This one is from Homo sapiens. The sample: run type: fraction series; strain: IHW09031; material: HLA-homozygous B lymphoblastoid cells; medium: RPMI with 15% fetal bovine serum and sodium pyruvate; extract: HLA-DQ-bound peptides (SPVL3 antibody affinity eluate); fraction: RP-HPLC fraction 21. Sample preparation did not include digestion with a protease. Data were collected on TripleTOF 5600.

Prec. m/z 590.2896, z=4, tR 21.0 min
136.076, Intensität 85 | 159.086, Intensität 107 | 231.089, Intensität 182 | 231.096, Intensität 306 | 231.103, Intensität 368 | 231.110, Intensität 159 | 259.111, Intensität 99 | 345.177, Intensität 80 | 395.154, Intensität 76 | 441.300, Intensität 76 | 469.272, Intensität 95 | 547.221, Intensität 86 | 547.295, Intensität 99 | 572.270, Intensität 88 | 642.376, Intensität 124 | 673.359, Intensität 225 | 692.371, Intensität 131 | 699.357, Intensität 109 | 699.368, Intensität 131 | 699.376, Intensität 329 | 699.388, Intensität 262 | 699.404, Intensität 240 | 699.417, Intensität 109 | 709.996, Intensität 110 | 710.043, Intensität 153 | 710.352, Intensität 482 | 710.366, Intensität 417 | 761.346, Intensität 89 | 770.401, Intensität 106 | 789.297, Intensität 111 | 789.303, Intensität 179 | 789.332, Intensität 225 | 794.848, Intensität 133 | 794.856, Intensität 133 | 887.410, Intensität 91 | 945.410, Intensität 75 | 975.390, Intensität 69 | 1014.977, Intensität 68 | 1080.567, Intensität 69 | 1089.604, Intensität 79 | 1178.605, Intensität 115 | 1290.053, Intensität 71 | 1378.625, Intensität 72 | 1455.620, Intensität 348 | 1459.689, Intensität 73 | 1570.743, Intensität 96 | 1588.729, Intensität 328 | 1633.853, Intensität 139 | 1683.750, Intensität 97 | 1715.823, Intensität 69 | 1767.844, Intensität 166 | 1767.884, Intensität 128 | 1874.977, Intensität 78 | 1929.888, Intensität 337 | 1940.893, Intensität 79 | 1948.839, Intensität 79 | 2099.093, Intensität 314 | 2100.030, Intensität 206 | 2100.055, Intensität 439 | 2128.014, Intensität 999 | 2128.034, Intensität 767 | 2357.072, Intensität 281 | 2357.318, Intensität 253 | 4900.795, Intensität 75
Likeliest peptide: DWRDSEWIRSQEAGGRVVPD, 99%
Modifications: none; Elemental formula: C101H152N32O34; Mass error: +6.1 ppm; Explained intensity: 31%; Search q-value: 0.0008; Protein match: CD151 antigen (CD151, P48509); Species: Homo sapiens; Measured neutral mass: 2357.129 Da
Assignments: 231.10 y2+ | 642.38 y6+ | 699.38 y7+ | 770.40 y8+ | 692.37 y13++ | 789.30 b6+ | 395.15 b6++ | 975.39 b7+ | 1459.69 b11+ | 1588.73 b12+ | 794.86 b12++ | 887.41 b15++ | 1929.89 b16+ | 1014.98 b17++ | 2128.03 b18+ | 710.00 b18+++ | 1767.88 y16-H2O+ | 1570.74 b12-H2O+ | 2100.03 a18+